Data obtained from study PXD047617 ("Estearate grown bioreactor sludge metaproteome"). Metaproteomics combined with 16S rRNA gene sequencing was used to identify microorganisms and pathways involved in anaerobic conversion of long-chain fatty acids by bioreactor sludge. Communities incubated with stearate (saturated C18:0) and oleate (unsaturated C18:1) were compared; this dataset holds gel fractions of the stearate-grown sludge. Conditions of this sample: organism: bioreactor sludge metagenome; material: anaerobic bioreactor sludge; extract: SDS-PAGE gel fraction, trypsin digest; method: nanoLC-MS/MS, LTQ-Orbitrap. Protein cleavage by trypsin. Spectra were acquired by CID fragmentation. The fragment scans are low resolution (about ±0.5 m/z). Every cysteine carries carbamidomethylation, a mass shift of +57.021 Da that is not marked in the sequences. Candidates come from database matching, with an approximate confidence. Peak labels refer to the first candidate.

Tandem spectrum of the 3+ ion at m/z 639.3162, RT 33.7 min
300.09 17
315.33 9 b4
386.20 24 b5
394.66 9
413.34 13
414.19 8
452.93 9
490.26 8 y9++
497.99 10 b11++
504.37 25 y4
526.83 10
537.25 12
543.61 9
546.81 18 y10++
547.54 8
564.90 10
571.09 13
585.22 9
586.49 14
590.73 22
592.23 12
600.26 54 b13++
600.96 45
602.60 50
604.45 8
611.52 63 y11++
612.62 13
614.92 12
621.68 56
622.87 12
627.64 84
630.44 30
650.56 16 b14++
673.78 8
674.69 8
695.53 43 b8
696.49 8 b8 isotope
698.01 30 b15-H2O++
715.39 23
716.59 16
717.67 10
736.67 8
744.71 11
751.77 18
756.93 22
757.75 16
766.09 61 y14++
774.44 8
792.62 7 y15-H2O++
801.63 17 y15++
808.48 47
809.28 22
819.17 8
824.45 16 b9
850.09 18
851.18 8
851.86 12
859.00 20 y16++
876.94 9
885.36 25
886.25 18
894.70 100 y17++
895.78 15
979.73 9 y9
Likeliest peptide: GAADAPLVEIGM[Oxidation]GTLDQNK
Certainty: 95%
Modifications: oxidation on M12
Chemical formula: C80H134N22O30S
Calculated monoisotopic mass: 1914.9357 Da
Error: -4.7 ppm
Intensity explained: 40%
Backbone bonds with an ion: 11 of 18
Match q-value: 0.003
Residues the ladder does not order: G1-A2, P6-V8, M12-G13, D16-K19